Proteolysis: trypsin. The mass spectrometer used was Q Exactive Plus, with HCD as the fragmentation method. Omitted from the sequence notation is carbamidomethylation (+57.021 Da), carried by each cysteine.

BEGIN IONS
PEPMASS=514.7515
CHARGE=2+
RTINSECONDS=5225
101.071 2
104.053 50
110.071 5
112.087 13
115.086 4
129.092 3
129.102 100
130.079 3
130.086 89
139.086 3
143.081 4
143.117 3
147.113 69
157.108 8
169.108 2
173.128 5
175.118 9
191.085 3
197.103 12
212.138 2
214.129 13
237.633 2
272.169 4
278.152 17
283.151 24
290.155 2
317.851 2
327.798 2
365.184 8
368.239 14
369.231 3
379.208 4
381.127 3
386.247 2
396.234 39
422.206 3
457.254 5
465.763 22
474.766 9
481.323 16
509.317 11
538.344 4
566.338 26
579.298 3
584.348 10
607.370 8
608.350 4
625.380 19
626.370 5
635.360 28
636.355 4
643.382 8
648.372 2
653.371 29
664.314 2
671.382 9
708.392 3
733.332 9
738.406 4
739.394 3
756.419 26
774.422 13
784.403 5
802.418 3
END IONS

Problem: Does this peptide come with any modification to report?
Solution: Yes (phosphorylation on S3).

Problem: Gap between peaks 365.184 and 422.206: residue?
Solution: A difference of 57.022 is observed; it matches glycine (G), residue mass 57.021.

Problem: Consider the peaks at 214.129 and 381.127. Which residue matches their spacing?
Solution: Between the peaks lies a gap of 166.998, matching serine (S) with phosphorylation, for which the residue mass is 166.998.

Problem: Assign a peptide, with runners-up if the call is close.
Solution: RGS[Phospho]LLGSMK
Assignment confidence: high

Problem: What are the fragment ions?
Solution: 104.053: Imm-M; 112.087: Imm-R-NH3; 129.102: y1-H2O; 130.086: y1-NH3; 147.113: y1; 197.103: b2-NH3; 214.129: b2; 278.152: y2; 283.151: b3-H3PO4; 365.184: y3; 381.127: b3; 396.234: b4-H3PO4; 422.206: y4; 465.763: p-H3PO4 2+; 509.317: b5-H3PO4; 566.338: b6-H3PO4; 648.372: y6; 653.371: b7-H3PO4; 664.314: b6; 733.332: b7-H2O; 774.422: y8-H3PO4

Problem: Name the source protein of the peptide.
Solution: Junctophilin-1 (JPH1, Q9HDC5), residues 214 to 222.

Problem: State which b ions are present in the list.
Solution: b2, b3 and b6.